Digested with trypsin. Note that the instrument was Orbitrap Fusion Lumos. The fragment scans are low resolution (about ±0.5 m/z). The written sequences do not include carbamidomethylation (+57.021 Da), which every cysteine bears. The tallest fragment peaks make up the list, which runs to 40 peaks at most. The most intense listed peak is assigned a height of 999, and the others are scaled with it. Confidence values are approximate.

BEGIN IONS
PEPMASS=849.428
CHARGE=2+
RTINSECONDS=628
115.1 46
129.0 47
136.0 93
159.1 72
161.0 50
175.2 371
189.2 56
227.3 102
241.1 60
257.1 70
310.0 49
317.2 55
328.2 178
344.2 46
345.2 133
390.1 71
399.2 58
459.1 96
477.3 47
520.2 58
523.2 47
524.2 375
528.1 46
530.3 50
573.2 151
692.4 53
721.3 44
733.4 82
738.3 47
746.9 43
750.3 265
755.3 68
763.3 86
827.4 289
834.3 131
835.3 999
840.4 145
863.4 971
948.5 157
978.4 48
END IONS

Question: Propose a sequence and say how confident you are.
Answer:
1. STRVEFDLPEYSVR (secure)

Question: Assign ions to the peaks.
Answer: y1+ (175.2), y4+ (524.2), y6+ (750.3), y7+ (863.4), y8+ (978.4), y12++ (755.3), b2+ (189.2), b3+ (345.2), b5+ (573.2), b7+ (835.3), b8+ (948.5), y2-NH3+ (257.1), y3-NH3+ (344.2), y6-NH3+ (733.4), b3-NH3+ (328.2), a2+ (161.0), a3+ (317.2), a6+ (692.4), precursor-H2O++ (840.4), imm(Y) (136.0)